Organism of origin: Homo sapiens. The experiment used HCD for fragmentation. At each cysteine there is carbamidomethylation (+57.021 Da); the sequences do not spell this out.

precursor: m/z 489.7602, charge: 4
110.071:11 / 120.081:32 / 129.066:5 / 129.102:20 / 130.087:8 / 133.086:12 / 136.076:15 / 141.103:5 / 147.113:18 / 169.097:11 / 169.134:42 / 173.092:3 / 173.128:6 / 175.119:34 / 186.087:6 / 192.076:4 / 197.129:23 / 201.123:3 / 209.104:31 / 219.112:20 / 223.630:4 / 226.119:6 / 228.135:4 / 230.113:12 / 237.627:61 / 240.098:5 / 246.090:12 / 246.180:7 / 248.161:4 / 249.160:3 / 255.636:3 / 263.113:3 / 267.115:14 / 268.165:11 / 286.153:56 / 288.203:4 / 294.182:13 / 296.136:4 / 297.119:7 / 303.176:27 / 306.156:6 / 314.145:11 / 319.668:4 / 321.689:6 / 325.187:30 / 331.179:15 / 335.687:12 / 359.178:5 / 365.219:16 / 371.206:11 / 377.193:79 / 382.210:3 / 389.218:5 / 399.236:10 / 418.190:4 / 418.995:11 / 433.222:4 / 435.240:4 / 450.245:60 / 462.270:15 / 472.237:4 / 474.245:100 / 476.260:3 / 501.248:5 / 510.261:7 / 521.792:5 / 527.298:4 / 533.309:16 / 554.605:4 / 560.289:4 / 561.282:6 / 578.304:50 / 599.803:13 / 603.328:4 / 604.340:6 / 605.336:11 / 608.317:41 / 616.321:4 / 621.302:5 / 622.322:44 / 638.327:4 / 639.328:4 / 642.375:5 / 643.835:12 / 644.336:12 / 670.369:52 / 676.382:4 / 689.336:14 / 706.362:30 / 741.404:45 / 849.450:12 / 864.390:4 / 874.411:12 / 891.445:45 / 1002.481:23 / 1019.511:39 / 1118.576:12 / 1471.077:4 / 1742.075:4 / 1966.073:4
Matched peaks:
m/z 175.119: y1 +R
m/z 303.176: y2 +Q
m/z 450.245: y3 +F
m/z 578.304: y4 +Q
m/z 706.362: y5 +Q
m/z 891.445: y7 +GQ
m/z 1019.511: y8 +Q
m/z 510.261: y8^2
m/z 1118.576: y9 +V
m/z 608.317: y10^2 +P
m/z 643.835: y11^2 +A
m/z 209.104: b2 +AH
m/z 306.156: b3 +P
m/z 377.193: b4 +A
m/z 474.245: b5 +P
m/z 237.627: b5^2
m/z 286.153: b6^2 +P
m/z 670.369: b7 +V
m/z 335.687: b7^2
m/z 741.404: b8 +A
m/z 371.206: b8^2
m/z 433.222: y3-NH3
m/z 561.282: y4-NH3
m/z 689.336: y5-NH3
m/z 874.411: y7-NH3
m/z 1002.481: y8-NH3
m/z 599.803: y10-NH3^2
m/z 359.178: b4-H2O
m/z 642.375: a7
m/z 141.103: internal PA-CO
m/z 169.097: internal PA
m/z 169.134: internal PV-CO
m/z 186.087: internal QG
m/z 197.129: internal PV
m/z 228.135: internal VQ
m/z 268.165: internal PVA
m/z 294.182: internal PPV
m/z 314.145: internal QGQ
m/z 325.187: internal PVQ
m/z 365.219: internal APPV
m/z 382.210: internal PVQG
m/z 462.270: internal PAPPV
m/z 533.309: internal PAPPVA
m/z 638.327: internal PVQGQQ
m/z 110.071: imm. H
m/z 120.081: imm. F
m/z 644.336: y11^2 13C
Interpretation: AHPAPPVAPVQGQQQFQR
Assignment confidence: firm, 99%
Modifications: none
Elemental formula: C87H134N28O24
Precursor error: -0.5 ppm
Share of listed intensity explained: 74%
Cleavages seen: 15 of 17
From protein: Paired amphipathic helix protein Sin3a (SIN3A, Q96ST3)
Location: 103-120